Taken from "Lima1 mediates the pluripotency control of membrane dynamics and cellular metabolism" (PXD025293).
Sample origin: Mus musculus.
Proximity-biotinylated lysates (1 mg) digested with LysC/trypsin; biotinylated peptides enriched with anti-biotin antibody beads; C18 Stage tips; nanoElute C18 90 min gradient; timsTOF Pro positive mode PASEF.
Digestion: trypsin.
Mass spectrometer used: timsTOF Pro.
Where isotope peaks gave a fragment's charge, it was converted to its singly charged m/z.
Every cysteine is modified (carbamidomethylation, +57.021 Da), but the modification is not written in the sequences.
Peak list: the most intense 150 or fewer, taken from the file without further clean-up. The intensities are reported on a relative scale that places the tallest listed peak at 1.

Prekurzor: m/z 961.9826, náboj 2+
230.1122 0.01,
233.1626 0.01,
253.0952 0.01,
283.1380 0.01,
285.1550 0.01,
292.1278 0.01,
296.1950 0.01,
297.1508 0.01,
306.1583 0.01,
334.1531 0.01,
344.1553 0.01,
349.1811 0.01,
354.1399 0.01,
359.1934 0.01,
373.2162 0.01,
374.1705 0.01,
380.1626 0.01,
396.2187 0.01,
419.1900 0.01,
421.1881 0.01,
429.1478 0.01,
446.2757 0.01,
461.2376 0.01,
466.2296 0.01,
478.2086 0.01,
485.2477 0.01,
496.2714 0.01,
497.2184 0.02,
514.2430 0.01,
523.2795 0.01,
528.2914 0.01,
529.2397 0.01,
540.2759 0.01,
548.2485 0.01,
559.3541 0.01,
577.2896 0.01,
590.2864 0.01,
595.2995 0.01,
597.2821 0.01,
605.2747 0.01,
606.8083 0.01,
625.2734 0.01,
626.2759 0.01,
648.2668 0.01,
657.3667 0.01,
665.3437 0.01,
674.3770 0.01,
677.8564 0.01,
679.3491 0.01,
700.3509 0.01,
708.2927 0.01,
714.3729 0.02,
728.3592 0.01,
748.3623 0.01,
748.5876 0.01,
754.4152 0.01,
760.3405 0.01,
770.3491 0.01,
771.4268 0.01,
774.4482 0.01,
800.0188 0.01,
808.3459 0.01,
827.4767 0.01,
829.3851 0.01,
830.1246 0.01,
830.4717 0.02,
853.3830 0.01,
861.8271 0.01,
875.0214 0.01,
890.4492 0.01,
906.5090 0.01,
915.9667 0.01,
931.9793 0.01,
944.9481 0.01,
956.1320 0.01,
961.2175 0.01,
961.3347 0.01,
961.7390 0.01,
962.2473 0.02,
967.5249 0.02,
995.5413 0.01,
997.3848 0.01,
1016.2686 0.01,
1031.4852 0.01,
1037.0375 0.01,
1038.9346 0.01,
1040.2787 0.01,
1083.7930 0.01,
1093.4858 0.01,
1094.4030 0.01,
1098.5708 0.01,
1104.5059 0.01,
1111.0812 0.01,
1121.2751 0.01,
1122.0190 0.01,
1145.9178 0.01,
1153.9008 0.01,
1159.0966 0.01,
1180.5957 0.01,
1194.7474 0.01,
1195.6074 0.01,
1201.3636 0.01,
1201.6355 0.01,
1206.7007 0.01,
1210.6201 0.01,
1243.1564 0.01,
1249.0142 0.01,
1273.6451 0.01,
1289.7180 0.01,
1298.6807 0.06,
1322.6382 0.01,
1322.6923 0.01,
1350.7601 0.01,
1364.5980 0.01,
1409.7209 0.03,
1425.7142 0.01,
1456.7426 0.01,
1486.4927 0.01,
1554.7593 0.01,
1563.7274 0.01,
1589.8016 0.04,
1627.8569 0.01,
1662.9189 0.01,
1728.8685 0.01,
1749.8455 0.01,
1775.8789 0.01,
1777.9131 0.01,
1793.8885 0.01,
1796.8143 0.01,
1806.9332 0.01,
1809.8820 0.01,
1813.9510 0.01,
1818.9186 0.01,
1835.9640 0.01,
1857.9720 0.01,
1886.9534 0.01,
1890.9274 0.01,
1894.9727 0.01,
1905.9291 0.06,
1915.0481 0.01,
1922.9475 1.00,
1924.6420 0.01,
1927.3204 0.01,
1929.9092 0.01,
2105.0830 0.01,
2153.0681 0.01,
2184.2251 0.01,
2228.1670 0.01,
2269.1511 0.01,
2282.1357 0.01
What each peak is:
446.2757 y4+
559.3541 y5+
674.3770 y6+
830.4717 y8+
967.5249 y9+
1201.6355 y11+
1298.6807 y12+
1589.8016 y14+
1775.8789 y15+
334.1531 b2+
497.2184 b3+
625.2734 b4+
1093.4858 b8+
1364.5980 b11+
1409.7209 y13-NH3+
306.1583 a2+
597.2821 a4+
1922.9475 prec+
Suggested sequence: FWYQPSFHGVDLSALR (0.90)
Mods: none
Elemental formula: C92H127N23O23
Share of listed intensity explained: 69%
Bonds covered: 10 of 15
Protein's organism: Mus musculus
Termini: one end was not made by the enzyme
Stretches of unproven order: S6-F7, G9-V10, S13-R16